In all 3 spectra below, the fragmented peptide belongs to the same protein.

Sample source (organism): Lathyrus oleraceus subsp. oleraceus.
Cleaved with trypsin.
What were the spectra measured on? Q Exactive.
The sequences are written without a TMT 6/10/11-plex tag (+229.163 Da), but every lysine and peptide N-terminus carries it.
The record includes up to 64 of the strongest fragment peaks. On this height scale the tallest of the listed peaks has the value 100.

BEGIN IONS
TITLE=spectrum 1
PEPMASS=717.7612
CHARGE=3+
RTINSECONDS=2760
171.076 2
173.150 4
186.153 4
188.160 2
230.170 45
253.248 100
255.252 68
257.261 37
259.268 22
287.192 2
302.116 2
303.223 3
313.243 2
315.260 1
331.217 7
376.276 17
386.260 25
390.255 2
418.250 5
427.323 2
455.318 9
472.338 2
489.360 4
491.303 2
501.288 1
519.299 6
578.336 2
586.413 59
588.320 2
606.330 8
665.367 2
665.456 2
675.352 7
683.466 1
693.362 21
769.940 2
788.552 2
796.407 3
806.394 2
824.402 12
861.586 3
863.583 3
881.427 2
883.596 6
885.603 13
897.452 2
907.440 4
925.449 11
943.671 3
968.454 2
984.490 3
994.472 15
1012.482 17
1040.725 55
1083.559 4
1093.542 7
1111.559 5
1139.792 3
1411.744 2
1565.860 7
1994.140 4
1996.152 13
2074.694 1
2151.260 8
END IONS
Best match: TSTSSMTSVPKPLK
Match confidence: very high, 99%
Assignments:
  376.276 y1+
  489.360 y2+
  586.413 y3+
  943.671 y4+
  472.338 y4++
  1040.725 y5+
  1139.792 y6+
  331.217 b1+
  418.250 b2+
  519.299 b3+
  606.330 b4+
  693.362 b5+
  824.402 b6+
  925.449 b7+
  1012.482 b8+
  1111.559 b9+
  1565.860 b11+
  501.288 b3-H2O+
  588.320 b4-H2O+
  675.352 b5-H2O+
  806.394 b6-H2O+
  907.440 b7-H2O+
  994.472 b8-H2O+
  1093.542 b9-H2O+
  303.223 a1+
  390.255 a2+
  491.303 a3+
  578.336 a4+
  665.367 a5+
  796.407 a6+
  897.452 a7+
  984.490 a8+
  1083.559 a9+
  2151.260 precursor+
  427.323 internal PK-CO
  455.318 internal PK
  665.456 internal PKPL
  230.170 tag ion

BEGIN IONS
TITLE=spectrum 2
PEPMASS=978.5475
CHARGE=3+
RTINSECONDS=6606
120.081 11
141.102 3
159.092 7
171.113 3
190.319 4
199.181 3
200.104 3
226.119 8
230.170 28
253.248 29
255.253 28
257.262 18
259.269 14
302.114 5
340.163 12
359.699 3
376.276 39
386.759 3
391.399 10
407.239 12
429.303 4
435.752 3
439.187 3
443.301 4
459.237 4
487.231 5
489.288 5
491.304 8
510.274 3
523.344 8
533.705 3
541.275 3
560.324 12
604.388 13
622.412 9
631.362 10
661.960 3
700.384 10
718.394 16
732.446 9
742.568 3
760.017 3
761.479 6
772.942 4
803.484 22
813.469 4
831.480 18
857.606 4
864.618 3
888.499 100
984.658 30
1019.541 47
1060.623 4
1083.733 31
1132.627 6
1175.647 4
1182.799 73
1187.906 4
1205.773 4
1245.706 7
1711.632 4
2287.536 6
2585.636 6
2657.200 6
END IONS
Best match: TSAAASLGMILLWDVDSGLAQLDK
Match confidence: high, 90%
Assignments:
  376.276 y1+
  491.304 y2+
  604.388 y3+
  732.446 y4+
  803.484 y5+
  1060.623 y8+
  1175.647 y9+
  489.288 b3+
  560.324 b4+
  631.362 b5+
  718.394 b6+
  831.480 b7+
  888.499 b8+
  1019.541 b9+
  1132.627 b10+
  1245.706 b11+
  700.384 b6-H2O+
  813.469 b7-H2O+
  171.113 internal LG
  200.104 internal AQ
  302.114 internal WD
  159.092 immonium W
  230.170 tag ion

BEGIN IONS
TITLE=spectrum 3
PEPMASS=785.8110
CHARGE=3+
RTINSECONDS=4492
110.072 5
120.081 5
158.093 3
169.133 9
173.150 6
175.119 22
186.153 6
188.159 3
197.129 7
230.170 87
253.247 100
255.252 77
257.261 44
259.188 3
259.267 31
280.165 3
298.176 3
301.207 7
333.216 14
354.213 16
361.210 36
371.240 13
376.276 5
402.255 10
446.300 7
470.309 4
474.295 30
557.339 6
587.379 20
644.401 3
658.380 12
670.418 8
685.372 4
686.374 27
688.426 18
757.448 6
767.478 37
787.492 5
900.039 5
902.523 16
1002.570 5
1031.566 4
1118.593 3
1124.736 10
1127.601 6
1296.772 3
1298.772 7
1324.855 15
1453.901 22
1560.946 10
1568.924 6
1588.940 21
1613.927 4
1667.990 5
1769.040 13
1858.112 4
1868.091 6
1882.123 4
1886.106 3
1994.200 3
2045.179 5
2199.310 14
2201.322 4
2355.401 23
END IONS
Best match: MLLTVDESLKPLSVPVR
Match confidence: very high, 99%
Assignments:
  175.119 y1+
  371.240 y3+
  470.309 y4+
  557.339 y5+
  670.418 y6+
  767.478 y7+
  1124.736 y8+
  1324.855 y10+
  1453.901 y11+
  1568.924 y12+
  1667.990 y13+
  1769.040 y14+
  1882.123 y15+
  361.210 b1+
  474.295 b2+
  587.379 b3+
  688.426 b4+
  787.492 b5+
  902.523 b6+
  1031.566 b7+
  1118.593 b8+
  1588.940 b10+
  900.039 b12++
  1886.106 b13+
  158.093 y1-NH3+
  354.213 y3-NH3+
  1868.091 b13-H2O+
  333.216 a1+
  446.300 a2+
  1560.946 a10+
  1858.112 a13+
  2355.401 precursor+
  169.133 internal VP-CO
  197.129 internal VP
  280.165 internal PLS-H2O
  298.176 internal PLS
  230.170 tag ion

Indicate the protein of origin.
26S proteasome non-ATPase regulatory subunit 2 homolog (KIW84_073756, A0A9D4VQC8, Pisum sativum).

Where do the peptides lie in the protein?
TSTSSMTSVPKPLK (72-85), TSAAASLGMILLWDVDSGLAQLDK (408-431), MLLTVDESLKPLSVPVR (806-822).

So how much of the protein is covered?
The protein has 886 residues and they cover 55 of them (6%).